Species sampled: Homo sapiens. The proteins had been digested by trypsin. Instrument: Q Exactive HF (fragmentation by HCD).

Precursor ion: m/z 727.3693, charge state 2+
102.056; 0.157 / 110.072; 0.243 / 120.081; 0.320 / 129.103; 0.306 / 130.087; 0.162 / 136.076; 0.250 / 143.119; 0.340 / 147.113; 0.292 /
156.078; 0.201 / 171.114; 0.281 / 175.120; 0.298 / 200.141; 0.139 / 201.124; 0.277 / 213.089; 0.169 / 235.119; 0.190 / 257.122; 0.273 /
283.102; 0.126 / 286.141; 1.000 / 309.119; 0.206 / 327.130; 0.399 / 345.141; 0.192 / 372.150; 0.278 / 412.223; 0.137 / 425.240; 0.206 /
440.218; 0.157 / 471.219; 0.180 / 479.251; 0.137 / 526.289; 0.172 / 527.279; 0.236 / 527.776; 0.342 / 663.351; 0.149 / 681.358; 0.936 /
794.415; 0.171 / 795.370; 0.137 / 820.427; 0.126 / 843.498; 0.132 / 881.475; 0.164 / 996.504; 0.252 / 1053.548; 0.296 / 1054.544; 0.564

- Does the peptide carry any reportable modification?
  No, there is none to report.

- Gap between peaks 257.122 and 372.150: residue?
  The observed gap, 115.028, agrees with the residue mass of aspartate (D), 115.027.

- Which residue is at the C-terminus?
  Histidine, written H.

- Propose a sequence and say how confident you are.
  ETNLDSLPLVDTH (0.99)

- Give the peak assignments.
  102.056 -> a1, 110.072 -> H immonium, 156.078 -> y1, 213.089 -> b2-H2O, 257.122 -> y2, 327.130 -> b3-H2O, 345.141 -> b3, 372.150 -> y3, 425.240 -> int PLVD, 440.218 -> b4-H2O, 471.219 -> y4, 526.289 -> int PLVDT, 663.351 -> y6-H2O, 681.358 -> y6, 881.475 -> y8, 996.504 -> y9

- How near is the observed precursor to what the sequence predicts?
  theoretical_mz=727.3621; error=+9.9 ppm.